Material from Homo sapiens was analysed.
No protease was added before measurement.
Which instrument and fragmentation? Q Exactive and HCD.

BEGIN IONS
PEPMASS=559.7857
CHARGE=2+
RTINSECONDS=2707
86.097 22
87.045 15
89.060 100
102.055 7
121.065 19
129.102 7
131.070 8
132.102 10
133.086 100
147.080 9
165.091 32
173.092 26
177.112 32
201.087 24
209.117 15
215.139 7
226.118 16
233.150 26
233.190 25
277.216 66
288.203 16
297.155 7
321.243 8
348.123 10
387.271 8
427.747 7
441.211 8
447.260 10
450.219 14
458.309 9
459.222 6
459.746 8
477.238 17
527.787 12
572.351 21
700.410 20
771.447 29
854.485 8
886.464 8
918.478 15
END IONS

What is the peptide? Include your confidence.
AEM[Oxidation]AQNAVRL
Estimated confidence: secure, 99%

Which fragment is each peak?
y7 771.45; a2 173.09; b2 201.09; imm L/I 86.10; y5 572.35; y6 700.41; y2 288.20; y8 918.48; precursor-CH4SO++ 527.79; y1 132.10; b3 348.12; y4 458.31; y8-CH4SO 854.49; y8++ 459.75; y3 387.27; y8-CH4SO++ 427.75; imm E 102.06

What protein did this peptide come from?
Catenin beta-1 (CTNNB1, P35222), residues 478 to 487.

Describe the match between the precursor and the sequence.
Using the theoretical m/z of 559.7848, one obtains an error of +1.7 ppm.

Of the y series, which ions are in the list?
y1, y2, y3, y4, y5, y6, y7 and y8.

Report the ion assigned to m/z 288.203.
Ion: y2. m/z: 288.203. Corresponds to the last 2 residues (RL), charge 1+.